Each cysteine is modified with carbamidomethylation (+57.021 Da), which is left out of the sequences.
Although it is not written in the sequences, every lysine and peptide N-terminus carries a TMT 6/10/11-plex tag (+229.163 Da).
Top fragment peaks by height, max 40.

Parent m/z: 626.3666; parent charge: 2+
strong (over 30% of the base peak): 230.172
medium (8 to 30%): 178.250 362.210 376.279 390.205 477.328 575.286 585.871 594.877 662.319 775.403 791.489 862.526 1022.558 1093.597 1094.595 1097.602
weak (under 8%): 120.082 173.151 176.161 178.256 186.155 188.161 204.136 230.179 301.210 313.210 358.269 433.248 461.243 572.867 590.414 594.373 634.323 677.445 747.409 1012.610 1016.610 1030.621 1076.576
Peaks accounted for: {"376.279": "y1 +K", "477.328": "y2 +T", "590.414": "y3 +L", "677.445": "y4 +S", "791.489": "y5 +N", "862.526": "y6 +A", "390.205": "b1 +C", "461.243": "b2 +A", "575.286": "b3 +N", "662.319": "b4 +S", "775.403": "b5 +L", "358.269": "y1-H2O", "362.210": "a1", "433.248": "a2", "634.323": "a4", "747.409": "a5", "230.172": "whole tag"}
Rank 1: CANSLTK, 0.99
Modifications: only the fixed ones
Theoretical neutral mass: 1250.7059 Da
Precursor mass error: +10.2 ppm
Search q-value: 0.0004
Protein: Formamidopyrimidine-DNA glycosylase (mutM, B8FU83)
Position in protein: 190-196
Order not fixed by the main ion series: none

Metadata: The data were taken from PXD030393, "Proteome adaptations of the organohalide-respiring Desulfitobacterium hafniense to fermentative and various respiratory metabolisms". Biological source: Desulfitobacterium hafniense DCB-2. Sample details: strain: DCB-2; material: cells; extract: OFF-Gel peptide fraction; fraction: 12. The proteins underwent trypsin digestion. Recorded with HCD fragmentation (instrument: Orbitrap Fusion Lumos).